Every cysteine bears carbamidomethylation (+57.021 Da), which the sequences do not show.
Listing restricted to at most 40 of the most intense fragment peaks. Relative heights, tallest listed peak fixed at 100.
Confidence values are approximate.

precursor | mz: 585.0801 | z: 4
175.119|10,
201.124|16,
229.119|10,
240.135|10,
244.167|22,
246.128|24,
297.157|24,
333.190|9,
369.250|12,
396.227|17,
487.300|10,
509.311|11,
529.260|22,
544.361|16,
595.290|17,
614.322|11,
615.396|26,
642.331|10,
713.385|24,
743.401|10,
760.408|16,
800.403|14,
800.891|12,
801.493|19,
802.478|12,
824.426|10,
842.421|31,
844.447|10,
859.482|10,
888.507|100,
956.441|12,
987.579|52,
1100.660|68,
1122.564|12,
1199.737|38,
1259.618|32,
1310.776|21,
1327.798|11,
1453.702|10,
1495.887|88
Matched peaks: 544.361 -> y4; 615.396 -> y5 +A; 801.493 -> y6 +W; 888.507 -> y7 +S; 987.579 -> y8 +V; 1100.660 -> y9 +L; 1199.737 -> y10 +V; 1327.798 -> y11 +Q; 1495.887 -> y13 +PA; 614.322 -> b6; 713.385 -> b7 +V; 842.421 -> b8 +E; 1310.776 -> y11-NH3; 824.426 -> b8-H2O; 760.408 -> b15-NH3 2+; 201.124 -> int(VE-CO); 229.119 -> int(VE); 297.157 -> int(PAQ); 396.227 -> int(PAQV); 509.311 -> int(PAQVL)
What it could be: {"IAEKN(+0.98)GVEPAQVLVSWAIQRK": "very likely, 90%"}
Modifications: deamidation on N5; Molecular formula: C105H173N29O31; Calculated mass: 2336.2852 Da; Precursor mass error: +2.6 ppm; Matched intensity: 69%; Backbone bonds with an ion: 11 of 20; Source protein: Glycerol 2-dehydrogenase (NADP(+)) (GCY1, Q5ADT4); Location: 223-243; Taxon: Candida albicans; Measured neutral mass: 2336.291 Da; Order not fixed by the main ion series: I1-G6, P9-A10, I18-K21

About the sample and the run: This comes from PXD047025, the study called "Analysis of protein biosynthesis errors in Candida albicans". The biological material was derived from Candida albicans. The sample was digested using trypsin. Measured on Q Exactive.